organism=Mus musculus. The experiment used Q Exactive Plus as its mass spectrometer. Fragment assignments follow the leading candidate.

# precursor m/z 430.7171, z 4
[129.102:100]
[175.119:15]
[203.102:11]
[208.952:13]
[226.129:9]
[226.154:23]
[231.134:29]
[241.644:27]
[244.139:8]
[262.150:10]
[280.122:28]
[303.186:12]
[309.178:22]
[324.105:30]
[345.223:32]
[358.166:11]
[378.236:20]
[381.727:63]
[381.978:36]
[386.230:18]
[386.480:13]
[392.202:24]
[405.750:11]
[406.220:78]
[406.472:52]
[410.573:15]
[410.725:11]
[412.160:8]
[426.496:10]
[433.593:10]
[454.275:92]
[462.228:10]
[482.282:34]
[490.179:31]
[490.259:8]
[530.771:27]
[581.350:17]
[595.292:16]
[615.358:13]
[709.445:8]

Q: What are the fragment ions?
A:
175.119 y1 +R
345.223 y3 +IG
482.282 y4 +H
241.644 y4(2+)
581.350 y5 +V
709.445 y6 +K
405.750 y7(2+) +T
454.275 y8(2+) +P
303.186 y8(3+)
378.236 y10(3+) +PK
324.105 b2 +RS[+79.9663]
226.129 b2-98
490.179 b4-98
358.166 b6-98(2+)
406.220 precursor-98(4+)
226.154 int. PK
406.472 precursor-98(4+) iso1

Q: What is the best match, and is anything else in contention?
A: RS[+79.9663]PS[+79.9663]PKPTKVHIGR
Chance of being right: 0.99
Other contenders: none found

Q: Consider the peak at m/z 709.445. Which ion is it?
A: m/z 709.445, ion y6, the last 6 residues (KVHIGR), charge 1+.

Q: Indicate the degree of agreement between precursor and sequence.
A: The expected m/z is 430.7168, making the error +0.6 ppm.